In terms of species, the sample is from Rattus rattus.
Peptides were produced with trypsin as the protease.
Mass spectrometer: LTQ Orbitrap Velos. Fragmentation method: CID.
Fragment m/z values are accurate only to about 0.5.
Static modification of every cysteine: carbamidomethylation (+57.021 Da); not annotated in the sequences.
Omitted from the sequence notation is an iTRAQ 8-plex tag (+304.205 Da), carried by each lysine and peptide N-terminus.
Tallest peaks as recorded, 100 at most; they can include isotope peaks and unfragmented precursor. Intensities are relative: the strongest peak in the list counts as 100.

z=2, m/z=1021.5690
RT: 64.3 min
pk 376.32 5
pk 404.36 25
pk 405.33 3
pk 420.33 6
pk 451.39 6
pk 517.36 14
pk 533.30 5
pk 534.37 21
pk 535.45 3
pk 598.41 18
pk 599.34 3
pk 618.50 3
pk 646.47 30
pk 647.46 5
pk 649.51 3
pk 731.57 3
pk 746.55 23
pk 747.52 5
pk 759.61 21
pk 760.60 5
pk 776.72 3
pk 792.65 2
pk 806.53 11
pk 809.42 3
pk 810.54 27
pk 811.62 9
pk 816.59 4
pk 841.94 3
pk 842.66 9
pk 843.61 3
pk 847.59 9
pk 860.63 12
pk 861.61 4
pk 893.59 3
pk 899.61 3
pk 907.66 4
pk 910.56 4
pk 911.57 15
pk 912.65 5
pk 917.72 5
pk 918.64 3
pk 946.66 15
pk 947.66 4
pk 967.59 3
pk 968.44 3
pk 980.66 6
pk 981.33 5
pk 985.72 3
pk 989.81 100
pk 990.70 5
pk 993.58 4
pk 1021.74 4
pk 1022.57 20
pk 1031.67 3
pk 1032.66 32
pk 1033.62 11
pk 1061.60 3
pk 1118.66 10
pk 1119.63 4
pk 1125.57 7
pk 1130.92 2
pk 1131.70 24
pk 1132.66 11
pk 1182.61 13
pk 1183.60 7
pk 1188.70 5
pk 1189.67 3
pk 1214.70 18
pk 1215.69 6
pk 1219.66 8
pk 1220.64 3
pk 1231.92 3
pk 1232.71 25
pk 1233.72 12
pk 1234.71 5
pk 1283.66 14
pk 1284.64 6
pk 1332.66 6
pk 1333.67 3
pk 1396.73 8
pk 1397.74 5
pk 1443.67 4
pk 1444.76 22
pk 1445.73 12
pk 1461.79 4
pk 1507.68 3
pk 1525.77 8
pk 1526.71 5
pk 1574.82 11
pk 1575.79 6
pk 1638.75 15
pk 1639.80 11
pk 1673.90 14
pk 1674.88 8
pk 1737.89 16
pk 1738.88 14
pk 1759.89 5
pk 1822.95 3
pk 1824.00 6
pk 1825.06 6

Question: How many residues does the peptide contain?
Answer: Number of residues: 13.

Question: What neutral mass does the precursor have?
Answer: In daltons, 2041.123, from (m/z − 1.00728) × 2.

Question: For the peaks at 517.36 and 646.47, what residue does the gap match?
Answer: Measured gap 129.11 versus residue mass 129.04: a match to glutamate (E).

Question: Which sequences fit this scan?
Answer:
- VIELTGDVTPDM[+15.9949]K (99%)

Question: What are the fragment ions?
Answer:
* 451.39 = y1
* 598.41 = y2
* 810.54 = y4
* 911.57 = y5
* 1125.57 = y7
* 1182.61 = y8
* 1283.66 = y9
* 1396.73 = y10
* 1525.77 = y11
* 404.36 = b1
* 517.36 = b2
* 646.47 = b3
* 759.61 = b4
* 860.63 = b5
* 917.72 = b6
* 1032.66 = b7
* 1131.70 = b8
* 1232.71 = b9
* 1444.76 = b11
* 893.59 = y5-H2O
* 993.58 = y6-NH3
* 842.66 = b5-H2O
* 899.61 = b6-H2O
* 1214.70 = b9-H2O
* 376.32 = a1
* 618.50 = a3
* 731.57 = a4
* 405.33 = b1 iso1
* 599.34 = y2 iso1
* 647.46 = b3 iso1
* 760.60 = b4 iso1
* 811.62 = y4 iso1
* 843.61 = b5-H2O iso1
* 861.61 = b5 iso1
* 912.65 = y5 iso1
* 918.64 = b6 iso1
* 1033.62 = b7 iso1
* 1132.66 = b8 iso1
* 1183.60 = y8 iso1
* 1215.69 = b9-H2O iso1
* 1233.72 = b9 iso1
* 1284.64 = y9 iso1
* 1397.74 = y10 iso1
* 1445.73 = b11 iso1
* 1526.71 = y11 iso1

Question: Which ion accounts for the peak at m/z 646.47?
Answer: m/z 646.47 is assigned as b3, that is, the first 3 residues (VIE), charge 1+.